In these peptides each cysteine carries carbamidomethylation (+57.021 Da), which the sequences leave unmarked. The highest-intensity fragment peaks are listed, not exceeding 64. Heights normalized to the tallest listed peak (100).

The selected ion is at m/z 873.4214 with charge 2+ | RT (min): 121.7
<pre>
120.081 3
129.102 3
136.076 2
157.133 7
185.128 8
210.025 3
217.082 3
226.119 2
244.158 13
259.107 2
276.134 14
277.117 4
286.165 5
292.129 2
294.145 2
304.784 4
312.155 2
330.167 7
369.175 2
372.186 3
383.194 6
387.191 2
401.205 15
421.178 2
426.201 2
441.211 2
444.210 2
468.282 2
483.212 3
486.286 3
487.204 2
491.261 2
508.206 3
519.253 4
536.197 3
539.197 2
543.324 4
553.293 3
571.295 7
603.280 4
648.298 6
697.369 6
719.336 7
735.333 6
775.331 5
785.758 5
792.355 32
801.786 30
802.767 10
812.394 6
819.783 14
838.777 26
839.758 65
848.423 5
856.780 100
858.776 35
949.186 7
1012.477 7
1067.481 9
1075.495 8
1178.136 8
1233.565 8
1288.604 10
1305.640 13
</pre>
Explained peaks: immonium F 120.081, immonium Y 136.076, a2 157.133, b2 185.128, y2-H2O 276.134, y2-NH3 277.117, y2 294.145, b4-H2O 383.194, b4 401.205, y3 441.211, b6-H2O 553.293, y5 697.369, y6 812.394, y8 1012.477, b12-NH3 1288.604, b12 1305.640
Shortlist:
#1 ALTDLGYAEDKQFQF	secure
Formula: C80H116N18O26
Backbone bonds with an ion: 7 of 14
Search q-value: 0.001
Source protein: NADH-cytochrome b5 reductase (CHLRE_03g145547v5, A0A2K3DVA5)
Precursor neutral mass: 1744.828 Da
Stretches of unproven order: A1-L2, T3-D4, L5-Y7, A8-E9, K11-Q12, Q14-F15

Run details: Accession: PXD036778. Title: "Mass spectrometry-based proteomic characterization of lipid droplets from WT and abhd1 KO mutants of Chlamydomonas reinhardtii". The sample derives from Chlamydomonas reinhardtii. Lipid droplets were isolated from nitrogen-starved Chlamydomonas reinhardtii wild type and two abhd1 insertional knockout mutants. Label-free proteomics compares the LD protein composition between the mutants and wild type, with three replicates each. Experimental condition: material: isolated lipid droplets; treatment: nitrogen starvation; genotype: abhd1-1 knockout. Digestion: trypsin. MS/MS acquired on Q Exactive HF.